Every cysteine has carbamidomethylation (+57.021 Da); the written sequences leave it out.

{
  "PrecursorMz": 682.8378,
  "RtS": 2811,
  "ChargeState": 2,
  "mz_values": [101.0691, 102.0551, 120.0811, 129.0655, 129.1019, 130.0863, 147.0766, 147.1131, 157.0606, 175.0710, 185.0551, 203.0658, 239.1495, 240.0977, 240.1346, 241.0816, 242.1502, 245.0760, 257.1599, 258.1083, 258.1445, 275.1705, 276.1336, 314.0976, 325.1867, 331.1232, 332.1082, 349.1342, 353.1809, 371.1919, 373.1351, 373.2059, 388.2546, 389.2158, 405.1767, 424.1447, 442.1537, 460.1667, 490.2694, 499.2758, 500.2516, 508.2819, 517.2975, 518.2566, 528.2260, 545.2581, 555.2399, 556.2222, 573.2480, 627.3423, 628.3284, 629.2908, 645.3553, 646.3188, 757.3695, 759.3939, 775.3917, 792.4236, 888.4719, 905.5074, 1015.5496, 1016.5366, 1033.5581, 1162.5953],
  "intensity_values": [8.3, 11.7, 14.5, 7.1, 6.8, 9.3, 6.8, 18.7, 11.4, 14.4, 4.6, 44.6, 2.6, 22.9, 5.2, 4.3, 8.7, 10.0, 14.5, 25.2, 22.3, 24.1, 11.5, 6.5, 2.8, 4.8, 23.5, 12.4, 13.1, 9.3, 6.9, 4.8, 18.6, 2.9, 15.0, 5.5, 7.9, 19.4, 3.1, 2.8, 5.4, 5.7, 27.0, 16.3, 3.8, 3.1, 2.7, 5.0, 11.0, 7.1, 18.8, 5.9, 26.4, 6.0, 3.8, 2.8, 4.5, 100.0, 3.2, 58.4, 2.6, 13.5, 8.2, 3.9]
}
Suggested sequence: SDEQLFQEIQK 0.99
Modified residues: none
Chemical formula: C59H93N15O22
Calculated monoisotopic mass: 1363.6620 Da
Mass error: -0.7 ppm
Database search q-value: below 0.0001
Protein's organism: Sordaria macrospora
Measured neutral mass: 1363.661 Da
Order not fixed by the main ion series: S1-D2
Peak identities: y1 at 147.1131 | y2 at 275.1705 | y3 at 388.2546 | y4 at 517.2975 | y5 at 645.3553 | y6 at 792.4236 | y7 at 905.5074 | y8 at 1033.5581 | b2 at 203.0658 | b3 at 332.1082 | b4 at 460.1667 | b5 at 573.2480 | y1-H2O at 129.1019 | y1-NH3 at 130.0863 | y2-H2O at 257.1599 | y2-NH3 at 258.1445 | y5-H2O at 627.3423 | y5-NH3 at 628.3284 | y6-NH3 at 775.3917 | y8-H2O at 1015.5496 | y8-NH3 at 1016.5366 | y8-H2O(2+) at 508.2819 | b2-H2O at 185.0551 | b3-H2O at 314.0976 | b4-H2O at 442.1537 | b5-H2O at 555.2399 | b5-NH3 at 556.2222 | a2 at 175.0710 | a5 at 545.2581 | internal-EQ-H2O at 240.0977 | internal-QL at 242.1502 | internal-DE at 245.0760 | internal-EQ at 258.1083 | internal-FQ at 276.1336 | internal-EQL-H2O at 353.1809 | internal-EQL at 371.1919 | internal-DEQ at 373.1351 | internal-QLF at 389.2158 | internal-FQE at 405.1767 | internal-EQLF at 518.2566 | immonium E at 102.0551 | immonium F at 120.0811

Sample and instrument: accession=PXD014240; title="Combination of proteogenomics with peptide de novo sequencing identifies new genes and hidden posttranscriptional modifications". The sample material stems from Sordaria macrospora. Digested with trypsin.